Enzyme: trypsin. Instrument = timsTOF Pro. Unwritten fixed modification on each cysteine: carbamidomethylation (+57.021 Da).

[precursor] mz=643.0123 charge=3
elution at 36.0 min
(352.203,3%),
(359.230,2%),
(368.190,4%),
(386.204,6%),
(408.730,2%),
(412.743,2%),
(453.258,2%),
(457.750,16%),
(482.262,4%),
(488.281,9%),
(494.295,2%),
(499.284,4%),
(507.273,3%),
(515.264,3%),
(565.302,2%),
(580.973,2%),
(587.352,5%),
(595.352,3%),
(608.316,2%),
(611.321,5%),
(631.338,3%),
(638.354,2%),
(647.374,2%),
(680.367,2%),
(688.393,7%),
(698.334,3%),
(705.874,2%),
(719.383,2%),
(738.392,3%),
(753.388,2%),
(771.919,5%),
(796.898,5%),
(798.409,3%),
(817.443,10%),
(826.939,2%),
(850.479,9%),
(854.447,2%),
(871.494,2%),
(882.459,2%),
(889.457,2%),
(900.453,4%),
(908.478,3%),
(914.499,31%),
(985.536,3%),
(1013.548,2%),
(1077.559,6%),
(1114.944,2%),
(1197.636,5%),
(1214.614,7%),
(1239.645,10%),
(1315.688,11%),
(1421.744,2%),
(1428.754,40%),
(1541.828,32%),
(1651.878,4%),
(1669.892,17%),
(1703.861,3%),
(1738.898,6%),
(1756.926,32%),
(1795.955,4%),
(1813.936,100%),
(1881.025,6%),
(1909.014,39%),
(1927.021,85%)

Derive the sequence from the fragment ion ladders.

The precursor m/z of 643.0123 at charge 3+ translates to a neutral mass of 1926.015 Da.

y series read C-terminus first; origin at water plus a proton (19.018):
y? 488.281: +469.263 = an unresolved gap
y? 587.352: +99.071 = V
y? 688.393: +101.041 = T
y? 817.443: +129.050 = E
y? 914.499: +97.056 = P
y? 1077.559: +163.060 = Y
y? 1214.614: +137.055 = H
y? 1428.754: +214.140 = perhaps L/I + T (order unknown)
y? 1541.828: +113.074 = L/I
y? 1669.892: +128.064 = Q
y? 1756.926: +87.034 = S
y? 1813.936: +57.010 = G
What remains between the final y ion and the whole peptide (MH+)? 113.09 = L/I

b fragments, read from the N-terminus, starting with one proton (1.007):
b? 386.204: +385.197 = an unresolved gap
b? 499.284: +113.080 = L/I
b? 850.479: +351.195 = an unresolved gap
b? 1013.548: +163.069 = Y
b? 1239.645: +226.097 = perhaps E + P (order unknown)

Sequence with mass gaps: LGSQL[gap 214.140]HYPETV[gap 469.263]. L = Leu or Ile.

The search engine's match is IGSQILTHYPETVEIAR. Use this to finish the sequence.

214.140 Da is LT, whose residues add up to 214.132.
469.263 Da is EIAR, whose residues add up to 469.265.
The whole peptide comes to 1926.021 Da, against 1926.015 measured.

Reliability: 99%
Annotated peaks:
y4: 488.281
y5: 587.352
y6: 688.393
y7: 817.443
y8: 914.499
y8²⁺: 457.750
y9: 1077.559
y10: 1214.614
y11: 1315.688
y12: 1428.754
y13: 1541.828
y14: 1669.892
y15: 1756.926
y16: 1813.936
b4: 386.204
b5: 499.284
b8: 850.479
b9: 1013.548
b9²⁺: 507.273
b11: 1239.645
y12-H2O²⁺: 705.874
y14-H2O: 1651.878
y14-NH3²⁺: 826.939
y15-H2O: 1738.898
y16-H2O: 1795.955
b4-H2O: 368.190
b5-NH3: 482.262
b6-NH3: 595.352
b11-H2O²⁺: 611.321
b13-H2O: 1421.744
prec: 1927.021
internal-LTHY: 515.264